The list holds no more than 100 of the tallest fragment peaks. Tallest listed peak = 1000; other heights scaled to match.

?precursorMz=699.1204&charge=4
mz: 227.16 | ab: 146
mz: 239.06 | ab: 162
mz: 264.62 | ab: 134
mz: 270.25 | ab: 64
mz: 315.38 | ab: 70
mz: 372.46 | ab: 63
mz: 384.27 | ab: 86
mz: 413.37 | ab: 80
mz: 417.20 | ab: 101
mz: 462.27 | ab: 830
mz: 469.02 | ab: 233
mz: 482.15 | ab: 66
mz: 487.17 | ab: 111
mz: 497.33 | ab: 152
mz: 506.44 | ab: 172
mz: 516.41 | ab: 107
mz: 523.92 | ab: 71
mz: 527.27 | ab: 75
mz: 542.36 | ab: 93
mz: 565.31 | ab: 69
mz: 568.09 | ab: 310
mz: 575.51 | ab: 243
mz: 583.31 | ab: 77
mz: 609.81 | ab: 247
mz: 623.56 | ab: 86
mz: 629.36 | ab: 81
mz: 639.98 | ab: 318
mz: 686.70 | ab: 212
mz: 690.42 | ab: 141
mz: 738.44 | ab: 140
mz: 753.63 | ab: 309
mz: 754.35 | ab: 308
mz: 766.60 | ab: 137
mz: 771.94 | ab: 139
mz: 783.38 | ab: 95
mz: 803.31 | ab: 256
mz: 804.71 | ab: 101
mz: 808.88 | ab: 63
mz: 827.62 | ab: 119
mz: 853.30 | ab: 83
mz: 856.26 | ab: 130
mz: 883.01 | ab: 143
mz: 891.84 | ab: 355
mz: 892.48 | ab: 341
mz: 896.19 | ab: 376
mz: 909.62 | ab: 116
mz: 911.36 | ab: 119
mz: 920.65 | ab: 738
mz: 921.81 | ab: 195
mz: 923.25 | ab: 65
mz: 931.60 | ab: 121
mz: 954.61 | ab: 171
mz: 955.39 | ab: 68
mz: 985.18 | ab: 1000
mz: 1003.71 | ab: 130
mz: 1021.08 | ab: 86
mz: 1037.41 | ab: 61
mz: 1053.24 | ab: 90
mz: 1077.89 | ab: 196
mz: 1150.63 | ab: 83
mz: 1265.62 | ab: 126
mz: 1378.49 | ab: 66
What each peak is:
462.27,y4
575.51,y5 +L
690.42,y6 +D
803.31,y7 +I
1003.71,y9 +AE
891.84,y16++
920.65,y17++ +G
985.18,y18++ +E
1077.89,y20++ +NA
527.27,b5
754.35,b7 +LN
413.37,b8++ +A
954.61,b9 +E
506.44,b10++ +G
783.38,b15++
896.19,b17++ +IL
931.60,b18++ +A
883.01,y16-H2O++
Suggested sequence: QVIDALNAEGPDIDIILAEIDLPM(ox)AK 0.90
Modifications: oxidation on M24
Molecular formula: C123H205N29O42S
Calculated monoisotopic mass: 2792.4518 Da
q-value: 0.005

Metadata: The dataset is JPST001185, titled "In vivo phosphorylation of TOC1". Taxonomy: Arabidopsis thaliana. The study maps in vivo phosphorylation sites of the Arabidopsis clock protein TOC1. A Myc-tagged N-terminal portion of TOC1, wild type or a mutant (S194A, S201A, T204A), was expressed in tobacco leaves, immunoprecipitated, separated by SDS-PAGE, and gel bands were analysed by mass spectrometry. Myc-tagged TOC1 N-terminus transiently expressed in tobacco leaves, anti-Myc immunoprecipitation, SDS-PAGE, in-gel digestion of bands, LC-MS/MS on LTQ Orbitrap for phosphosite identification. Recorded for this sample: material: leaf; extract: anti-Myc immunoprecipitate, SDS-PAGE gel band. The enzyme used for digestion was trypsin. Which instrument? LTQ Orbitrap. Fragment masses are of low resolution, good to about 0.5 m/z.